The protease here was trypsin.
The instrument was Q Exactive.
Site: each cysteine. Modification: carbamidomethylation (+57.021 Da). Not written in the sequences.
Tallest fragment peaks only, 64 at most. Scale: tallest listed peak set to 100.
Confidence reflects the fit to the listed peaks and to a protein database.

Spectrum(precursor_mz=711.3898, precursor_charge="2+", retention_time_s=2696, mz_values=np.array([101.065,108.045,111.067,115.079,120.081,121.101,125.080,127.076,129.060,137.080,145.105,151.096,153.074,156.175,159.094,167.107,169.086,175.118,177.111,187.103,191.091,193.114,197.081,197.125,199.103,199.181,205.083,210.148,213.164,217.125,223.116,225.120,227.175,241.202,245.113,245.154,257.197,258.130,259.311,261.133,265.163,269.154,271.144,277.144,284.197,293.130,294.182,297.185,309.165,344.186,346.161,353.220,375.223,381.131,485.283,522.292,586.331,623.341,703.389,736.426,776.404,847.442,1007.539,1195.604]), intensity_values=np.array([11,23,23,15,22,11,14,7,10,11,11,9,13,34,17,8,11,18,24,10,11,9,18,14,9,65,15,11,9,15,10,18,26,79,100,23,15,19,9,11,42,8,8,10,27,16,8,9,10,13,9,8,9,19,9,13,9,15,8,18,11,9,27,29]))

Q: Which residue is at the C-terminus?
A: It is lysine (K).

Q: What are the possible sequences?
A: ILGMGDVLTFVEK (confidence 99%)

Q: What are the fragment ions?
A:
- y3, 375.223
- y4, 522.292
- y5, 623.341
- y6, 736.426
- y9, 1007.539
- y11, 1195.604
- b2, 227.175
- b3, 284.197
- a2, 199.181
- F immonium, 120.081

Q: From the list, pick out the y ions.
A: y3, y4, y5, y6, y9 and y11.

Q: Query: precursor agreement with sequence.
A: m/z calculated: 711.3891. Resulting error: +1.0 ppm.

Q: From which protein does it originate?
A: signal-recognition-particle GTPase (LOC112286118, A9RGM4, Physcomitrium patens), residues 418 to 430.

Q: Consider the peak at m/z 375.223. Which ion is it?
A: At m/z 375.223 the ion is y3, which denotes the last 3 residues (VEK), charge 1+.